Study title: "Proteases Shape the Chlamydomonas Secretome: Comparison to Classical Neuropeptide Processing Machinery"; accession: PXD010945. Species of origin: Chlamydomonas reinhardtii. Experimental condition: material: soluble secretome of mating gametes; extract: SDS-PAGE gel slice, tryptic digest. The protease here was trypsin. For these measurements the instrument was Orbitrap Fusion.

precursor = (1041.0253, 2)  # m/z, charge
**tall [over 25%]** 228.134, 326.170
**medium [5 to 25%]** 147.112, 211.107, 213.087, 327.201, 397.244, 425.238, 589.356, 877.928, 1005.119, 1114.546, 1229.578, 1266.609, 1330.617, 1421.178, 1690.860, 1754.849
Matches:
1. VQVPDLVTDYM[Oxidation]SGATLLDK [90%]
Chemical formula: C91H149N21O32S | Calculated monoisotopic mass: 2080.0398 Da | Error: -1.8 ppm | Explained intensity: 89% | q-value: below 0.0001 | Protein: S-(hydroxymethyl)glutathione dehydrogenase (CHLRE_12g543400v5, A0A2K3D6R4) | Location: 330-348 | Observed mass: 2080.036 Da | Residues the ladder does not order: V1-Q2, P4-V7, Y10-A14, T15-D18
Peaks accounted for: y1+ (147.112) | b2-NH3+ (211.107) | PD internal (213.087) | b2+ (228.134) | PDL internal (326.170) | b3+ (327.201) | VPDL internal (425.238) | y5+ (589.356) | y16++ (877.928) | y10+ (1114.546) | y11+ (1229.578) | y12+ (1330.617) | y16-CH4SO+ (1690.860) | y16+ (1754.849)